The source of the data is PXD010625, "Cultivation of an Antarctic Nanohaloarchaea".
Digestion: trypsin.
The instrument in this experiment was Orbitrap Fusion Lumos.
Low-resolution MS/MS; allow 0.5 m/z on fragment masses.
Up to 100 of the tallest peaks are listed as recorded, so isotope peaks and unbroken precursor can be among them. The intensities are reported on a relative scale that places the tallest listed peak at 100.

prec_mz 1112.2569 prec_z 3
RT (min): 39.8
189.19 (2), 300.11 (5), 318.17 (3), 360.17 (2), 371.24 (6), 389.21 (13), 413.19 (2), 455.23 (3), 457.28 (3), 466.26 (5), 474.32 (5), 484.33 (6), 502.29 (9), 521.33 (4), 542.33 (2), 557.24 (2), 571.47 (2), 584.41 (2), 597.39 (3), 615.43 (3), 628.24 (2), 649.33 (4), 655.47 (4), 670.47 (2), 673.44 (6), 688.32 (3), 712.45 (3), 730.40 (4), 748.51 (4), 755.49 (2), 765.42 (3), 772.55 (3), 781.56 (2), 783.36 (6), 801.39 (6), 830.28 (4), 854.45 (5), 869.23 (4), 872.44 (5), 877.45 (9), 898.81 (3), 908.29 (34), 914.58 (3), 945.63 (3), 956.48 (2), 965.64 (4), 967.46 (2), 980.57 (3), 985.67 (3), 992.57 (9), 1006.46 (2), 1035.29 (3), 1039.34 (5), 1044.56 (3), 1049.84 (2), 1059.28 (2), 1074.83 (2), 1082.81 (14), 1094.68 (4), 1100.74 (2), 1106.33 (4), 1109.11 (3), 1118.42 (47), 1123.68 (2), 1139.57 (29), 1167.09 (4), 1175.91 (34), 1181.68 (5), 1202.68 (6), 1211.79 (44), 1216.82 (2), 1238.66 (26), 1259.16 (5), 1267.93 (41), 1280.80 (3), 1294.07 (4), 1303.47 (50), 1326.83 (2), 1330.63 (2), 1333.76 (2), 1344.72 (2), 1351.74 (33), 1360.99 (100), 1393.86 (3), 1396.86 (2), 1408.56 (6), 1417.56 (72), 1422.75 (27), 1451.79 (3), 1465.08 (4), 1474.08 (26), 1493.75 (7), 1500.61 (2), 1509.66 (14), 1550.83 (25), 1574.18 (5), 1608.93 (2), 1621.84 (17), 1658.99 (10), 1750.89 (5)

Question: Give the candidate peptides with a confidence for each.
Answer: STEALIDALADASFDRPPALVSNAHVTGLGVAR
Assignment confidence: probable, 90%
Alternative assignments: none close

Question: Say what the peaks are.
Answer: y27++ 1360.99, y28++ 1417.56, y26++ 1303.47, y22++ 1118.42, y25++ 1267.93, y18++ 908.29, y23++ 1175.91, y27-H2O++ 1351.74, y29++ 1474.08, y30++ 1509.66, y21++ 1082.81, b4 389.21, y17 1658.99, b5 502.29, b8 801.39, b8-H2O 783.36, y7 673.44, b4-H2O 371.24, y20++ 1039.34, y12 1181.68, b3-H2O 300.11, y19++ 965.64, b7 730.40, y7-H2O 655.47, y11 1094.68, b6-H2O 597.39, b3 318.17, b7-H2O 712.45, b9 914.58, b10 985.67, y14 1393.86, y10 980.57, y13 1280.80, b6 615.43, b11 1100.74, y8-NH3 755.49, b10-H2O 967.46, b2 189.19

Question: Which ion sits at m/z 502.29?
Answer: The m/z 502.29 peak is b5, meaning the first 5 residues (STEAL), charge 1+.